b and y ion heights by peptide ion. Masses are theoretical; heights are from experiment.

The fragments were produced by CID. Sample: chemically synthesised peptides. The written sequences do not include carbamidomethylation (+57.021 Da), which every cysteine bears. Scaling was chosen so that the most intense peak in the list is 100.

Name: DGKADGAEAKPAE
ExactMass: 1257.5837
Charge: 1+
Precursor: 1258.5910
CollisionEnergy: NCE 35
peakList:
  372.188: 1  # b4
  444.245: 4  # y4
  487.215: 6  # b5
  515.282: 7  # y5
  544.236: 1  # b6
  615.273: 2  # b7
  744.316: 7  # b8
  772.384: 20  # y8
  815.353: 29  # b9
  943.448: 100  # b10
  958.448: 1  # y10
  1040.501: 2  # b11
  1086.543: 5  # y11
  1111.538: 9  # b12
  1143.564: 34  # y12

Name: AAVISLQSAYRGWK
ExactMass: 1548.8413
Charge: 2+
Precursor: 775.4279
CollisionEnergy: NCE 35
peakList:
  242.150: 14  # b3
  333.192: 4  # y2
  355.234: 6  # b4
  390.214: 14  # y3
  434.227: 2  # y7^2
  442.266: 13  # b5
  498.257: 7  # y8^2
  546.315: 22  # y4
  554.799: 5  # y9^2
  555.350: 10  # b6
  580.825: 2  # b11^2
  598.315: 31  # y10^2
  609.336: 2  # b12^2
  654.857: 84  # y11^2
  683.409: 6  # b7
  702.375: 9  # b13^2
  704.391: 49  # y12^2
  709.378: 36  # y5
  739.909: 20  # y13^2
  780.415: 15  # y6
  841.478: 2  # b9
  867.447: 100  # y7
  995.506: 95  # y8
  1004.541: 5  # b10
  1108.590: 42  # y9
  1160.642: 36  # b11
  1195.622: 99  # y10
  1217.664: 25  # b12
  1308.706: 19  # y11
  1403.743: 37  # b13
  1407.774: 1  # y12

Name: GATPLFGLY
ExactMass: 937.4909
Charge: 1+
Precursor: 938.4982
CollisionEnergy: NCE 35
peakList:
  440.250: 1  # b5
  499.255: 7  # y4
  587.319: 18  # b6
  644.340: 11  # b7
  709.392: 100  # y6
  757.424: 99  # b8
  810.440: 14  # y7

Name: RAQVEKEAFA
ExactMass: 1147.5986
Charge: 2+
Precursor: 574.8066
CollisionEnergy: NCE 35
peakList:
  228.146: 5  # b2
  237.123: 19  # y2
  283.153: 1  # y5^2
  308.160: 3  # y3
  356.204: 23  # b3
  356.709: 9  # b6^2
  421.230: 37  # b7^2
  437.203: 4  # y4
  455.272: 58  # b4
  456.749: 61  # b8^2
  461.237: 1  # y8^2
  496.756: 5  # y9^2
  530.283: 93  # b9^2
  565.298: 44  # y5
  584.315: 100  # b5
  694.341: 6  # y6
  712.410: 44  # b6
  793.409: 3  # y7
  841.453: 45  # b7
  912.490: 42  # b8
  992.505: 2  # y9

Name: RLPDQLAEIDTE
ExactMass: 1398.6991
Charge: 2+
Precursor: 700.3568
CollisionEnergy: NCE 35
peakList:
  249.108: 7  # y2
  270.192: 3  # b2
  364.135: 12  # y3
  397.730: 1  # b7^2
  462.251: 6  # b8^2
  477.219: 9  # y4
  482.272: 5  # b4
  518.793: 11  # b9^2
  576.306: 8  # b10^2
  606.262: 13  # y5
  610.331: 7  # b5
  626.830: 100  # b11^2
  677.299: 15  # y6
  723.415: 17  # b6
  790.383: 3  # y7
  794.452: 27  # b7
  918.441: 3  # y8
  923.495: 44  # b8
  1033.468: 1  # y9
  1036.579: 61  # b9
  1130.521: 6  # y10
  1151.605: 21  # b10
  1252.653: 4  # b11

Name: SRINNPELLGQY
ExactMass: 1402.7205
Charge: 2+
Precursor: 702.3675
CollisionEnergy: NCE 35
peakList:
  244.140: 2  # b2
  310.140: 7  # y2
  357.224: 2  # b3
  367.161: 22  # y3
  406.206: 1  # b7^2
  462.749: 18  # b8^2
  471.267: 9  # b4
  480.245: 19  # y4
  519.291: 46  # b9^2
  547.801: 20  # b10^2
  585.310: 50  # b5
  593.329: 12  # y5
  611.831: 100  # b11^2
  682.363: 2  # b6
  811.406: 20  # b7
  819.425: 36  # y7
  924.490: 59  # b8
  933.468: 5  # y8
  1037.574: 93  # b9
  1047.510: 1  # y9
  1094.595: 15  # b10
  1160.595: 3  # y10
  1222.654: 4  # b11